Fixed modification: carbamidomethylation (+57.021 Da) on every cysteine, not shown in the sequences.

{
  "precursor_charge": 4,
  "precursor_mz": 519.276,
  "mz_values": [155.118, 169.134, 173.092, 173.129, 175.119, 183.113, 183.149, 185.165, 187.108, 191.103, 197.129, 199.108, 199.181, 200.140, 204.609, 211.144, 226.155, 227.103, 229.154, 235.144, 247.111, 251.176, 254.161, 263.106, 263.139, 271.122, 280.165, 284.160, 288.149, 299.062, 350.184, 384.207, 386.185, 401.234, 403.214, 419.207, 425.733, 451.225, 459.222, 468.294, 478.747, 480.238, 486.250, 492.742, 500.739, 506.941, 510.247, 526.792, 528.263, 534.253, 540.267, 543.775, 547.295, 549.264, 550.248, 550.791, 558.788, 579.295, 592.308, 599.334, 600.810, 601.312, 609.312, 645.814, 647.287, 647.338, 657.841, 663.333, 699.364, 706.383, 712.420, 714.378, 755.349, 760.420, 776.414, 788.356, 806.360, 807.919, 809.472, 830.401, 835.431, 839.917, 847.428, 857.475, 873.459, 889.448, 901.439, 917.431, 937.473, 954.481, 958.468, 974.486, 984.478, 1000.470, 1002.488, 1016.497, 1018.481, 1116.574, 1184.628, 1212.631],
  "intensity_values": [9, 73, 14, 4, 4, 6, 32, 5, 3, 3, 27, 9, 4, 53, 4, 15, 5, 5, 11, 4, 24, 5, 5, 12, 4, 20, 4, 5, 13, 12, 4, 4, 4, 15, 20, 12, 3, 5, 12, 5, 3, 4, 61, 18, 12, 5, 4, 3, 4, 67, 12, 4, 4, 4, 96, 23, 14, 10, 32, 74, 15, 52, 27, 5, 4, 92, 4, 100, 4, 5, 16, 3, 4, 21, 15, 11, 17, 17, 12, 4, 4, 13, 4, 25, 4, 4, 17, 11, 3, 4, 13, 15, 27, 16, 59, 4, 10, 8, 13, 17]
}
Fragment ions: {"y5": 647.338, "y4": 534.253, "b2": 200.140, "b11^2": 609.312, "y7": 857.475, "y2": 247.111, "y6": 760.420, "y3": 403.214, "y14-CH4SO^2": 807.919, "internal LMR": 401.234, "b10^2": 558.788, "y14^2": 839.917, "b10": 1116.574, "b2-NH3": 183.113, "internal PVS": 284.160, "y3-NH3": 386.185, "b12^2": 657.841, "y15^2": 889.448, "b3-NH3": 280.165, "b13^2": 714.378}
Rank 1: AKPVSQM[Oxidation]RMATPLLMRPM
Confidence: 60%
Also possible: AKPVSQMRM[Oxidation]ATPLLMRPM (confidence 40%)
The fragments leave the site open.
Measured neutral mass: 2073.075 Da

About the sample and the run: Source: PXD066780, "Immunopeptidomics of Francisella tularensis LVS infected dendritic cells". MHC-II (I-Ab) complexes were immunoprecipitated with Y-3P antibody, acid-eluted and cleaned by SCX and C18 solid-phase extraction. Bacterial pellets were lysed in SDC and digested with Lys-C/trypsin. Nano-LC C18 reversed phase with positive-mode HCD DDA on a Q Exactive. A protease was not used on the sample before the peptides were measured. The mass spectrometer used for acquisition was Q Exactive.